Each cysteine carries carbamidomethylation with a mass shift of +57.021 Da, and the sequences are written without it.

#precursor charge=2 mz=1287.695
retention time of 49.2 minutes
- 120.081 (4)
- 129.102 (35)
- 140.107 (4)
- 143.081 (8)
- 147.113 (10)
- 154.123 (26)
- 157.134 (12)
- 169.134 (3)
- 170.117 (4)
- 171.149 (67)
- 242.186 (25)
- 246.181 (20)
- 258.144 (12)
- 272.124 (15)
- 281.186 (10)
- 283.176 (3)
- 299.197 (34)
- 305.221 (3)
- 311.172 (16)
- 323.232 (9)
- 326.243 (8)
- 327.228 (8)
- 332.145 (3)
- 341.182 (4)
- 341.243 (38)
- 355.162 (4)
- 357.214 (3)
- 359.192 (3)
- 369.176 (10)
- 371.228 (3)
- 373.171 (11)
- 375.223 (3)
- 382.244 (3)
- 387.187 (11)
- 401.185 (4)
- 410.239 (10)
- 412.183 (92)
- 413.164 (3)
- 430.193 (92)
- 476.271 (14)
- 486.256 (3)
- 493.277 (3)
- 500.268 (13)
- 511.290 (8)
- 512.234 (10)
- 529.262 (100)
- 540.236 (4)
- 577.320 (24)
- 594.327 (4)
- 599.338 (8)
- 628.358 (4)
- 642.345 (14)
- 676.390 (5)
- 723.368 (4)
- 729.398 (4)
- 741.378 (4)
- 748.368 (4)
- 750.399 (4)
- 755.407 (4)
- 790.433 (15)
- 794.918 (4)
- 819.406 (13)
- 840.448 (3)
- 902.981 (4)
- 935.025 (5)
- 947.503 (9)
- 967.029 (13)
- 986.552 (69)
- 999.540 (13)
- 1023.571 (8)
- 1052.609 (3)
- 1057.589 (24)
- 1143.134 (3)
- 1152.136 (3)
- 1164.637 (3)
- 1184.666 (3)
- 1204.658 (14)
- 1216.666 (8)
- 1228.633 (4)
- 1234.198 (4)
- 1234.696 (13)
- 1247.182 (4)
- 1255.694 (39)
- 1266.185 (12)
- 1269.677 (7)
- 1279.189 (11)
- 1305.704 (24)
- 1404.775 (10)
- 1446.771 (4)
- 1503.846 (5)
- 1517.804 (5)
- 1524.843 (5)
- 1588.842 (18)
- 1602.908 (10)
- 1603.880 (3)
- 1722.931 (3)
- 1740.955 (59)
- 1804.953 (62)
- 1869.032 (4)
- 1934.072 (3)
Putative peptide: [+43.0058]-VETGVLKPGM[+15.9949]VVTFAPVNVTTEVK
ID confidence: 0.90
Alternative assignments: n/a
Molecular formula: C115H192N28O36S
Theoretical neutral mass: 2573.3775 Da
Intensity explained: 71%
Bonds covered: 20 of 23
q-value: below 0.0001
Source protein: Elongation factor 1-alpha 1 (Eef1a1, P10126)
Location: 267-290
Residues whose order the peaks leave open: P8-M10, P16-V17
Annotation:
F immonium 120.08
y1-H2O 129.10
b1 143.08
y1 147.11
internal-LK 242.19
y2 246.18
internal-TGV 258.14
b2 272.12
internal-KPG 283.18
internal-PVN 311.17
internal-TTE 332.15
b3-H2O 355.16
y3-H2O 357.21
internal-TGVL 371.23
b3 373.17
y3 375.22
internal-ETGV 387.19
internal-PGM[+15.9949]V 401.19
internal-PVNV 410.24
b4-H2O 412.18
b4 430.19
y4 476.27
internal-PVNVT 511.29
b5 529.26
y5 577.32
b6 642.35
y6 676.39
b14-H2O²⁺ 750.40
y7 790.43
b15²⁺ 794.92
y17²⁺ 902.98
y18-CH4SO²⁺ 935.03
y18²⁺ 967.03
y9 986.55
b19²⁺ 999.54
y19²⁺ 1023.57
y10 1057.59
y22-H2O²⁺ 1143.13
y22²⁺ 1152.14
y23-CH4SO²⁺ 1184.67
y11 1204.66
y23²⁺ 1216.67
parent-CH4SO²⁺ 1255.69
b12 1269.68
parent-NH3²⁺ 1279.19
y12 1305.70
y13 1404.78
y14 1503.85
b14 1517.80
b15-CH4SO 1524.84
b15 1588.84
y17-CH4SO 1740.96
y17 1804.95
b19-CH4SO 1934.07

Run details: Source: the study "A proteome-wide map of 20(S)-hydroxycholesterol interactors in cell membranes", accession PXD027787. Organism of origin: Mus musculus. Biotinylated probe pulldowns from NIH3T3 cell lysates; on-bead reduction, alkylation and trypsin digestion; C18 stage-tip desalting; TMT6/TMT10 labelling or label-free; Orbitrap Eclipse with real-time search and Q Exactive HF. The sample: strain: NIH3T3; material: cell lysate; extract: biotinylated 20(S)-hydroxycholesterol probe pulldown. The peptides come from proteins digested with trypsin. Which fragmentation method? HCD.